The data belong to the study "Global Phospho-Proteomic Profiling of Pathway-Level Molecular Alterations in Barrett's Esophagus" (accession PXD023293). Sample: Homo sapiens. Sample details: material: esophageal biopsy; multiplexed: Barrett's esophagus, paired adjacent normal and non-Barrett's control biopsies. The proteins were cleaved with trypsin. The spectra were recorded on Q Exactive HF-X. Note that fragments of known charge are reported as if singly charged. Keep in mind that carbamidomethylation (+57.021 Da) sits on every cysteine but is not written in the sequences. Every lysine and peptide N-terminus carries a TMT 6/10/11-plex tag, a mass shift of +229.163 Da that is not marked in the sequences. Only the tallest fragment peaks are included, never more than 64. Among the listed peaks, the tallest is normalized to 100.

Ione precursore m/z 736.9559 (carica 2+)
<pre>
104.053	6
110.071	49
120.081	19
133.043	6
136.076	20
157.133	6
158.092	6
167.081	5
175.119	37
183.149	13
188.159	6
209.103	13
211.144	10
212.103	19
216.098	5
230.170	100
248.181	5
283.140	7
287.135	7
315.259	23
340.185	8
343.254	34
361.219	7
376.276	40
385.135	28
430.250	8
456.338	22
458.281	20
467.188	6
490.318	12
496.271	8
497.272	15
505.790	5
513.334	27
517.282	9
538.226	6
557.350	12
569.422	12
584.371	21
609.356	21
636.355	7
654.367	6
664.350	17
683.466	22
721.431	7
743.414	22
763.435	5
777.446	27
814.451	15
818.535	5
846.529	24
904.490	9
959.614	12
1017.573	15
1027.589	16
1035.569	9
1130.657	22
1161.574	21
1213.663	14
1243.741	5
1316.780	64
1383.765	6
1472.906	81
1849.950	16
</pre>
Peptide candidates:
1. ILLNYLPLER [near certain, 99%]
Elemental formula: C67[13C]4H118N15[15N]O17; Calculated mass: 1471.8965 Da; Precursor mass error: +0.5 ppm; Intensity explained: 42%; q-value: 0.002; From protein: TBC1 domain family member 13 (TBC1D13, Q9NVG8); Location: 47-56; Residues whose order the peaks leave open: P7-E9
Peak labels: 175.12: y1, 904.49: y7, 1017.57: y8, 1130.66: y9, 343.25: b1, 456.34: b2, 569.42: b3, 683.47: b4, 846.53: b5, 959.61: b6, 158.09: y1-NH3, 287.14: y2-NH3, 497.27: y4-NH3, 315.26: a1, 818.54: a5, 1472.91: precursor, 340.19: int(PLE), 136.08: immonium Y, 230.17: intact tag